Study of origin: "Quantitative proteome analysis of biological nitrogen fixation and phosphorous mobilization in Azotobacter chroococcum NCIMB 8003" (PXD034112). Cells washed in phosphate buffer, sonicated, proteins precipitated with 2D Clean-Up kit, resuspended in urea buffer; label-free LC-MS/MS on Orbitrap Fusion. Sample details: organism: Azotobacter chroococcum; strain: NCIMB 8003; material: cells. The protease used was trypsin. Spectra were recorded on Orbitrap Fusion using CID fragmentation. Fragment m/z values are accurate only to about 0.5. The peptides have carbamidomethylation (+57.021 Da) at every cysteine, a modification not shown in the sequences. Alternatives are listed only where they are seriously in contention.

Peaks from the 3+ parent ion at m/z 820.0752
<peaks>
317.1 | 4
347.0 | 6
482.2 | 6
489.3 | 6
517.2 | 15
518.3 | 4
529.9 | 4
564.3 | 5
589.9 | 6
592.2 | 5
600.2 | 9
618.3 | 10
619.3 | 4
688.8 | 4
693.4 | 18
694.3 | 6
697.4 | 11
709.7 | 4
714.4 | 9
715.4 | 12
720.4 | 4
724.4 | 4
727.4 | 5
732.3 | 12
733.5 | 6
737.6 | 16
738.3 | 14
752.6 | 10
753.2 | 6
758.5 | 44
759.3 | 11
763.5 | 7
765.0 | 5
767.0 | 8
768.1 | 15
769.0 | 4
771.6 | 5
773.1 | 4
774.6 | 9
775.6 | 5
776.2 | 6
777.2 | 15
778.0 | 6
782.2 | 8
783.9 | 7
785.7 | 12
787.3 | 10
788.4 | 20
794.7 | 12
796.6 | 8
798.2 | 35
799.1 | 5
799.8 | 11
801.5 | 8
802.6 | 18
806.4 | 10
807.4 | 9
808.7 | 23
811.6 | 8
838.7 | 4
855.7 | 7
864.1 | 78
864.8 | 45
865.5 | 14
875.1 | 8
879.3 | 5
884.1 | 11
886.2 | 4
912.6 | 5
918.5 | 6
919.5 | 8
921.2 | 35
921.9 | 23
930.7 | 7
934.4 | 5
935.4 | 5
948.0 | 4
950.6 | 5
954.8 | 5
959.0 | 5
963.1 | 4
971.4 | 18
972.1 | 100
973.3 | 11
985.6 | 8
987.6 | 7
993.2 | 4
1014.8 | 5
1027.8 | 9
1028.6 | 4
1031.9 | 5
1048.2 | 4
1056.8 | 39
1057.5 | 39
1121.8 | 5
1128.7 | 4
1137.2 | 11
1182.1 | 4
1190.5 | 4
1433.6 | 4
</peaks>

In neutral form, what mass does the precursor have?
By the relation M = (m/z − 1.00728) × 3, M is 2457.204 Da.

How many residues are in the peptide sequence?
A total of 21 residues.

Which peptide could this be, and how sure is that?
DACGLTNPRPADQQQIEEIFR [0.99]

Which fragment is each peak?
864.1 -> y14²⁺, 758.5 -> y19³⁺, 1056.8 -> y18²⁺, 921.2 -> y15²⁺, 788.4 -> y6-H2O, 971.4 -> y16²⁺, 693.4 -> y5, 737.6 -> y12²⁺, 517.2 -> b5, 715.4 -> b7-NH3, 732.3 -> b7, 806.4 -> y6, 618.3 -> b6, 600.2 -> b6-H2O, 714.4 -> b7-H2O, 985.6 -> b9, 694.3 -> y5 M+1, 934.4 -> y7, 564.3 -> y4, 518.3 -> b5 M+1, 619.3 -> b6 M+1, 948.0 -> b17²⁺

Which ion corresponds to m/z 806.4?
You are looking at y6 at m/z 806.4, which corresponds to the last 6 residues (IEEIFR), charge 1+.

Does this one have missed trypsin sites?
None were missed.

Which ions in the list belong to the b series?
b5, b6, b7, b9 and b17.